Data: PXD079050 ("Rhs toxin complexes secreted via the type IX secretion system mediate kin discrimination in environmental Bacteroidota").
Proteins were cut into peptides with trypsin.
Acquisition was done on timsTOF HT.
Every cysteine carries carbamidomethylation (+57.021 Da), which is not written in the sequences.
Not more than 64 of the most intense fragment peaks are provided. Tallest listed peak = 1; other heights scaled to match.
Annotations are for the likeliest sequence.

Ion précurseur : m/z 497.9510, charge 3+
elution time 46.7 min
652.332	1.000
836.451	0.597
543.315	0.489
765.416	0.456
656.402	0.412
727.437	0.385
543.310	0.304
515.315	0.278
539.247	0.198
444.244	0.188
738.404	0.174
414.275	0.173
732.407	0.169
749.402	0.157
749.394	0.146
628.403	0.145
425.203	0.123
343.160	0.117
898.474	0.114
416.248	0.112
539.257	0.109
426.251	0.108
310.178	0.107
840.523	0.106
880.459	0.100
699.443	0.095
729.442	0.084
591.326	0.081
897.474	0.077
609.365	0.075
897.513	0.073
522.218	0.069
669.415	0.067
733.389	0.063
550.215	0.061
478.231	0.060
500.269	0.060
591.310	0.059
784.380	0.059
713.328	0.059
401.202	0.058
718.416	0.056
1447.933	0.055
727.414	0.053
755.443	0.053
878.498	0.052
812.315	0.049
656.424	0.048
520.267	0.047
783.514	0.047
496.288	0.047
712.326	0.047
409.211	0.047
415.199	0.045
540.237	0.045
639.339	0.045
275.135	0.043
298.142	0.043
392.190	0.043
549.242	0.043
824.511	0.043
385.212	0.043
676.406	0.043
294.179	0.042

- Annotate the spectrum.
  [(310.178, "y2"), (343.160, "int. LND"), (425.203, "y3"), (444.244, "b4"), (522.218, "y4-NH3"), (539.247, "y4"), (543.315, "b5"), (628.403, "a6"), (652.332, "y5"), (656.402, "b6"), (699.443, "a7"), (727.437, "b7"), (765.416, "y6"), (836.451, "y7"), (840.523, "b8")]

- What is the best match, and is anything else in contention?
  KVSEVLALLNDYK, 99%

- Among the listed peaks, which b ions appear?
  b4, b5, b6, b7 and b8.

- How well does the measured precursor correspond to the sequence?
  m/z (calc) = 497.9521; error = -2.2 ppm.